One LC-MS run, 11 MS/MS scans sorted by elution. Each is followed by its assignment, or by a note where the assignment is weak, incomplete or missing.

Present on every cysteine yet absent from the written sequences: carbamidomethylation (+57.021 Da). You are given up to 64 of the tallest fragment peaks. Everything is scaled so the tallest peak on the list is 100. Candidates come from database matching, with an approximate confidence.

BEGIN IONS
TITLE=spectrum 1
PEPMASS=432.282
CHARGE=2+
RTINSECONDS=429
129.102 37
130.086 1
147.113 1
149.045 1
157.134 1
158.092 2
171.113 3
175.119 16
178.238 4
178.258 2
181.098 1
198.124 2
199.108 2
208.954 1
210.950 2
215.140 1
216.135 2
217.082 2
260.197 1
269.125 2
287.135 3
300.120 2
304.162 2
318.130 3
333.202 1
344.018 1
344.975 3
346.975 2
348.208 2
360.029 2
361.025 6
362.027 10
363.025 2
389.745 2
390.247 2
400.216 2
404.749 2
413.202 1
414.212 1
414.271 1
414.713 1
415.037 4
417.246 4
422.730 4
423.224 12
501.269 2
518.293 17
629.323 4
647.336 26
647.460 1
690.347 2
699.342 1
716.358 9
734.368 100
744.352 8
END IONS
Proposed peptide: not identified

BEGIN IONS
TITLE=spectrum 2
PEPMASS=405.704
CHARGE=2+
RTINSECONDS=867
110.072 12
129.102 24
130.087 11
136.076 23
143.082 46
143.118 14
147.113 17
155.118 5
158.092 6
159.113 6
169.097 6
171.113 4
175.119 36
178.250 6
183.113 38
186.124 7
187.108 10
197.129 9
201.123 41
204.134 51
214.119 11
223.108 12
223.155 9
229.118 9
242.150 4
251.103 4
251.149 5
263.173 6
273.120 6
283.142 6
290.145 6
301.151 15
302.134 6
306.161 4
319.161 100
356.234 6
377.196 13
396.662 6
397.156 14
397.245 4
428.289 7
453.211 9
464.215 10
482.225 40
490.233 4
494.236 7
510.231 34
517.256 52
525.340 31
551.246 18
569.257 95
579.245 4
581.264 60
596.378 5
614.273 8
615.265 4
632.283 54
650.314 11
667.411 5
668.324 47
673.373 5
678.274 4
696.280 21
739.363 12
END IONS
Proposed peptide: AAFEASSK 80%
Fragment annotation: 147.113 = y1+, 668.324 = y6+, 739.363 = y7+, 143.082 = b2+, 490.233 = b5+, 129.102 = y1-H2O+, 130.087 = y1-NH3+, 650.314 = y6-H2O+

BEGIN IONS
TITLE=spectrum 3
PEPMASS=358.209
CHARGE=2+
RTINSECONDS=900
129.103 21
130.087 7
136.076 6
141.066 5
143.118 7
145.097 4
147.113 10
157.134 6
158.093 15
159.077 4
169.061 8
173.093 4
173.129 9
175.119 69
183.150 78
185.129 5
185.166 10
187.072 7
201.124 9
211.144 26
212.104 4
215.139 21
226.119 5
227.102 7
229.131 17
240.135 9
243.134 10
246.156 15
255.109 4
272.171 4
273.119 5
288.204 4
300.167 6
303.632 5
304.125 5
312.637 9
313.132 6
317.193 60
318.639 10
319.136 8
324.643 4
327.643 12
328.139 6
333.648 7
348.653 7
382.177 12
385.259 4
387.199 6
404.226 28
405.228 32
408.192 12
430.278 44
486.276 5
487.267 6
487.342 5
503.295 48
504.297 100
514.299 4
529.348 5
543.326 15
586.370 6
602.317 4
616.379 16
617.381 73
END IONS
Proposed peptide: EGVIAAR 95%
Modified residues: none
Fragment annotation: 175.119 = y1+, 246.156 = y2+, 317.193 = y3+, 430.278 = y4+, 529.348 = y5+, 586.370 = y6+, 187.072 = b2+, 158.093 = y1-NH3+, 229.131 = y2-NH3+, 300.167 = y3-NH3+, 169.061 = b2-H2O+, 159.077 = a2+

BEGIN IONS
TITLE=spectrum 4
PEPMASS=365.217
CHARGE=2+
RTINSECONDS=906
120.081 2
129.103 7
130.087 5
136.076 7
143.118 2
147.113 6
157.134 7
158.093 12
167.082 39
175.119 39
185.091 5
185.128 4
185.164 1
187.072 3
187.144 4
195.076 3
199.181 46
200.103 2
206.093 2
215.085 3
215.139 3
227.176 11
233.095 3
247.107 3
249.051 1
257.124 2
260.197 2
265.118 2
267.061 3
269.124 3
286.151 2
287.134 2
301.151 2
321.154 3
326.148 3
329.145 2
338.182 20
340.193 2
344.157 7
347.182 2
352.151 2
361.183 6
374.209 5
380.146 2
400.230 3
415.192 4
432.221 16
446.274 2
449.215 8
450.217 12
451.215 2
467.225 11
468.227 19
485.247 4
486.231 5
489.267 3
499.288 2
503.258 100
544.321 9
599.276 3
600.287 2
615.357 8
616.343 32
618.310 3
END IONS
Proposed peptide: LLAAGER 90%
Modified residues: none
Fragment annotation: 175.119 = y1+, 361.183 = y3+, 432.221 = y4+, 503.258 = y5+, 616.343 = y6+, 227.176 = b2+, 158.093 = y1-NH3+, 286.151 = y2-H2O+, 287.134 = y2-NH3+, 344.157 = y3-NH3+, 415.192 = y4-NH3+, 485.247 = y5-H2O+, 486.231 = y5-NH3+, 199.181 = a2+, 157.134 = internal LA-CO, 185.128 = internal LA, 187.072 = internal GE, 200.103 = internal AAG, 329.145 = internal AAGE

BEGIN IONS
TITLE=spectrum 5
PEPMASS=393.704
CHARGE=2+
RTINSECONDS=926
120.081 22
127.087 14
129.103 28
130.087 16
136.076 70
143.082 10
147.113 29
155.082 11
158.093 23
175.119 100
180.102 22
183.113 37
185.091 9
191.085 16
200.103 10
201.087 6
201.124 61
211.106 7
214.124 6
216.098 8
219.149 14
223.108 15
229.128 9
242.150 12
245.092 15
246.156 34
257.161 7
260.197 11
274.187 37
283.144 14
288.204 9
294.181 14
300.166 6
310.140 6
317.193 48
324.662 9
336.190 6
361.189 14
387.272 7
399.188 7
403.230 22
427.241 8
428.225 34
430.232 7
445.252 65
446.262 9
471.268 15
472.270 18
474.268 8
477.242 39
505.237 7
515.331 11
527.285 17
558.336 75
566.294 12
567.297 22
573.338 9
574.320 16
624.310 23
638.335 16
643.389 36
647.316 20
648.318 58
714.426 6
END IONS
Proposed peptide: DPGAGEIK 80%
Fragment annotation: 147.113 = y1+, 260.197 = y2+, 446.262 = y4+, 574.320 = y6+, 336.190 = y7++, 129.103 = y1-H2O+, 130.087 = y1-NH3+, 185.091 = a2+

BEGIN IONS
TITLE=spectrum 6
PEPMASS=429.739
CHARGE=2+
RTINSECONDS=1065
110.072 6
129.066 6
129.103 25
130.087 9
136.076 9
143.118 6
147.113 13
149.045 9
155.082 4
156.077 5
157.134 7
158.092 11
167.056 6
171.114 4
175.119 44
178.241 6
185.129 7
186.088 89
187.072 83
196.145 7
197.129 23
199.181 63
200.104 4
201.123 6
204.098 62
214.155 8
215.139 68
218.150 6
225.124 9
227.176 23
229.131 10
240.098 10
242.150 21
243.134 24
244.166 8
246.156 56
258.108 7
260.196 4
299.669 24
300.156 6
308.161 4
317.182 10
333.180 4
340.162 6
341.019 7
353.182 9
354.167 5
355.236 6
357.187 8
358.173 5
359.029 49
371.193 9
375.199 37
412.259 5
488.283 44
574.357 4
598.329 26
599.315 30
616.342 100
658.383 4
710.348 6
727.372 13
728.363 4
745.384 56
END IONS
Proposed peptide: LEQIEAR 95%
Modified residues: none
Fragment annotation: 175.119 = y1+, 246.156 = y2+, 375.199 = y3+, 488.283 = y4+, 616.342 = y5+, 745.384 = y6+, 243.134 = b2+, 371.193 = b3+, 158.092 = y1-NH3+, 229.131 = y2-NH3+, 357.187 = y3-H2O+, 358.173 = y3-NH3+, 598.329 = y5-H2O+, 599.315 = y5-NH3+, 299.669 = y5-H2O++, 727.372 = y6-H2O+, 728.363 = y6-NH3+, 225.124 = b2-H2O+, 353.182 = b3-H2O+, 354.167 = b3-NH3+, 215.139 = a2+, 214.155 = internal QI-CO, 240.098 = internal EQ-H2O, 242.150 = internal QI, 258.108 = internal EQ

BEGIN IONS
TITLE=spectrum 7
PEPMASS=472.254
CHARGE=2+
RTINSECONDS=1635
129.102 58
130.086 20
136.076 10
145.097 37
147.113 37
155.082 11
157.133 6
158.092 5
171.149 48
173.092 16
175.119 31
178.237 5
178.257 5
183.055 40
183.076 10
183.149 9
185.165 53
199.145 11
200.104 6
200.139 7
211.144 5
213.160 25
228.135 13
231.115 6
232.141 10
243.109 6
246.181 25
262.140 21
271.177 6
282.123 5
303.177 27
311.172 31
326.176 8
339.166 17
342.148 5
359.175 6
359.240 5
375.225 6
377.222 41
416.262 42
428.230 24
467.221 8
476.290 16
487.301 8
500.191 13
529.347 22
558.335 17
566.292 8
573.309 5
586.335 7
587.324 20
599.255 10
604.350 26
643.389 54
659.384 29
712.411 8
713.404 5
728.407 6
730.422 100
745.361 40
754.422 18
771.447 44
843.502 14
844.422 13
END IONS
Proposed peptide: AGDGRQALR 25%; else VMQPLAER 5%
The fragments do not clearly separate these candidates.
Fragment annotation for the leading candidate: 175.119 = y1+, 359.240 = y3+, 487.301 = y4+, 643.389 = y5+, 158.092 = y1-NH3+, 271.177 = y2-NH3+, 428.230 = y8-NH3++
Probably co-isolated: TAQNLLAGR, 2+, precursor 472.27. Ions: 173.092 = b2+, 232.141 = y2+, 303.177 = y3+, 416.262 = y4+, 529.347 = y5+, 771.447 = y7+

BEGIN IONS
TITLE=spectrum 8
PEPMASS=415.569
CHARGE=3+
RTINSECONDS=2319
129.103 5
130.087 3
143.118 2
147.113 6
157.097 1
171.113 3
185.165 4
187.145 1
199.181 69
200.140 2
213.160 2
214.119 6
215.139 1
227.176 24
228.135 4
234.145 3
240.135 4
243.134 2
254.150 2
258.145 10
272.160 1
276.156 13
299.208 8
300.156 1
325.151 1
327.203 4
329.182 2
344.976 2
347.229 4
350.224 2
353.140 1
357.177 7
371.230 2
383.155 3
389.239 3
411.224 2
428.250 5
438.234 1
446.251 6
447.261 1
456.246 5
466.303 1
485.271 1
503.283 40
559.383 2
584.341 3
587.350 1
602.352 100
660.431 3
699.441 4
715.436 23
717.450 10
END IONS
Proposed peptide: KLGEVTPMELK 45%; else KLGEVTPMLEK 5%
Two adjacent residues could be the other way round.
Fragment annotation for the leading candidate: 147.113 = y1+, 389.239 = y3+, 299.208 = b3+, 428.250 = b4+, 129.103 = y1-H2O+, 130.087 = y1-NH3+, 371.230 = y3-H2O+, 411.224 = b4-NH3+
Probably co-isolated: LGTLVLSK, 2+, precursor 415.77. Ions: 171.113 = b2+, 234.145 = y2+, 272.160 = b3+, 347.229 = y3+, 559.383 = y5+, 660.431 = y6+, 717.450 = y7+

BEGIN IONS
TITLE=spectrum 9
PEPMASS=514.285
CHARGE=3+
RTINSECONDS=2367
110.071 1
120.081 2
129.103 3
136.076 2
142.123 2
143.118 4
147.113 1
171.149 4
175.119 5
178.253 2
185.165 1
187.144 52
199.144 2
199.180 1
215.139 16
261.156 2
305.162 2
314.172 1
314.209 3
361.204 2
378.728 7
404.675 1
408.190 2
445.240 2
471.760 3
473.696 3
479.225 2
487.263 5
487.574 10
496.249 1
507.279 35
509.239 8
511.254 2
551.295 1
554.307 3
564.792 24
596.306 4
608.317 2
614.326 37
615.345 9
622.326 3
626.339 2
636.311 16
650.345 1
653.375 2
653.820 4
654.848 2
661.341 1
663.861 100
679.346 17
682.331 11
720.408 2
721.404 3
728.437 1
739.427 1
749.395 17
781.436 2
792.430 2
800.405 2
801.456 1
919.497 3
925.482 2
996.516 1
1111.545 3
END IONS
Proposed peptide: TIVVDAGEIRPTGGR 98%
Modified residues: none
Fragment annotation: 175.119 = y1+, 487.263 = y5+, 378.728 = y7++, 471.760 = y9++, 507.279 = y10++, 564.792 = y11++, 614.326 = y12++, 663.861 = y13++, 720.408 = y14++, 215.139 = b2+, 314.209 = b3+, 626.339 = y6-NH3+, 739.427 = y7-NH3+, 925.482 = y9-NH3+, 996.516 = y10-NH3+, 1111.545 = y11-NH3+, 187.144 = a2+, 171.149 = internal VV-CO, 199.144 = internal VV, 314.172 = internal VVD

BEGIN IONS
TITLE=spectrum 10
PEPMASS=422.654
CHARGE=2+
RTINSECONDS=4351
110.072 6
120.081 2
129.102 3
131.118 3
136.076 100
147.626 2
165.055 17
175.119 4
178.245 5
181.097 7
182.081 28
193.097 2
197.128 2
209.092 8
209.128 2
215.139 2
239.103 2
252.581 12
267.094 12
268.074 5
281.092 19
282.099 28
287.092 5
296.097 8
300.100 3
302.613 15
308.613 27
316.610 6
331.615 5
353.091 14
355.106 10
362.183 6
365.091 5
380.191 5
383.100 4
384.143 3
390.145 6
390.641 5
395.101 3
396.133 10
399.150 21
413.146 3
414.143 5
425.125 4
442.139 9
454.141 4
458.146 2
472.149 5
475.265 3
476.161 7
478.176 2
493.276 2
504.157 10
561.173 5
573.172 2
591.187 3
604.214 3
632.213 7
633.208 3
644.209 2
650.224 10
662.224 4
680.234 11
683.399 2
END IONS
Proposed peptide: unidentified

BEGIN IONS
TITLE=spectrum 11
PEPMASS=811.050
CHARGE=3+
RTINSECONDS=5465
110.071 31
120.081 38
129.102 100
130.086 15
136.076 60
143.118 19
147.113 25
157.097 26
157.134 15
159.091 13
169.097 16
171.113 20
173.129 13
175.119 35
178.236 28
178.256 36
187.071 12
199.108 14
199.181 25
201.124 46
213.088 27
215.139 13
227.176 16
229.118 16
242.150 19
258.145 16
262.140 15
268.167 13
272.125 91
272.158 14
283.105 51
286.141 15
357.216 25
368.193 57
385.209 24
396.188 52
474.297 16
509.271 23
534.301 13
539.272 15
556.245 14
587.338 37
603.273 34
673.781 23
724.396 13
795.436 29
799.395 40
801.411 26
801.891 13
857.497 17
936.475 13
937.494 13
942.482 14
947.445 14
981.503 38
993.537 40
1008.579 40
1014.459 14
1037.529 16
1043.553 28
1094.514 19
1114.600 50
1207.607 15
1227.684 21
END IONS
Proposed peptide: no peptide assigned

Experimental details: The sample was sourced from Moorella thermoacetica ATCC 39073. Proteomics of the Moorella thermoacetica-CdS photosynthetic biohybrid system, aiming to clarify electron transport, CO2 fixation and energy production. Experimental condition: strain: ATCC 39073. Proteins were digested with trypsin. Instrument = Orbitrap Fusion Lumos; fragmentation = HCD.